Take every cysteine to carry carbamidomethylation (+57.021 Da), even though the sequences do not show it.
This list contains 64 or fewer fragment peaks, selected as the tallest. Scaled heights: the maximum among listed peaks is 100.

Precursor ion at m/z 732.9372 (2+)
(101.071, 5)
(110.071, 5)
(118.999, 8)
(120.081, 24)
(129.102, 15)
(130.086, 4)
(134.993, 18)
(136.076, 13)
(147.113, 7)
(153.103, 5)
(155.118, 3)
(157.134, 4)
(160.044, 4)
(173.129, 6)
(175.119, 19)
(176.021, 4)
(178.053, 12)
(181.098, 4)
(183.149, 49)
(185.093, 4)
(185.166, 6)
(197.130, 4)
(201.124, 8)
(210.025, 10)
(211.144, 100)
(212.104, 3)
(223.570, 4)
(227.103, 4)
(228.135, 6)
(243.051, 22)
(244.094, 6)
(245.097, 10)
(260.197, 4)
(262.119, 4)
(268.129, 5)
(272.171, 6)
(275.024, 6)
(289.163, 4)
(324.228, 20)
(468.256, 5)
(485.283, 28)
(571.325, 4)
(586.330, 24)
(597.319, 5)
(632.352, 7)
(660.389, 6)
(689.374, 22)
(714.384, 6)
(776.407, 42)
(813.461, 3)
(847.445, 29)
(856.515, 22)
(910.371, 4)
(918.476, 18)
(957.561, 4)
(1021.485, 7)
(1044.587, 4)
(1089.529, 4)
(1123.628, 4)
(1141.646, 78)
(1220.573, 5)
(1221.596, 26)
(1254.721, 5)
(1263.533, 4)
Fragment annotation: 129.10 y1-H2O | 130.09 y1-NH3 | 147.11 y1 | 183.15 a2 | 211.14 b2 | 260.20 y2 | 324.23 b3 | 571.33 y11(2+) | 660.39 y6 | 856.52 y8 | 957.56 y9 | 1044.59 y10 | 1123.63 y11-H2O | 1141.65 y11 | 1254.72 y12
Best candidate: PLLPSTPVGTIELK - confident, 99%
Modified residues: none | Precursor mass error: -0.1 ppm | Share of listed intensity explained: 40% | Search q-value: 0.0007 | From protein: External NADH-ubiquinone oxidoreductase 1, mitochondrial (NDE1, P40215) | Location: 151-164 | Taxon: Saccharomyces cerevisiae | Precursor neutral mass: 1463.860 Da | Specificity: one end was not made by the enzyme | Residues the ladder does not order: P1-L2, P7-V8, G9-E12

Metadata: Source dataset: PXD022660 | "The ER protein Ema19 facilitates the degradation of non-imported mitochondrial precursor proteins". The study's record names Chlamydomonas reinhardtii and Saccharomyces cerevisiae. The sample: material: cell lysate; medium: full medium with 2% glucose; extract: GFP-Trap co-immunoprecipitation, on-bead tryptic digest. Digest: trypsin. Acquisition instrument: Q Exactive HF. The peak lists were processed by MaxQuant, which moves fragments of known charge to their 1+ m/z.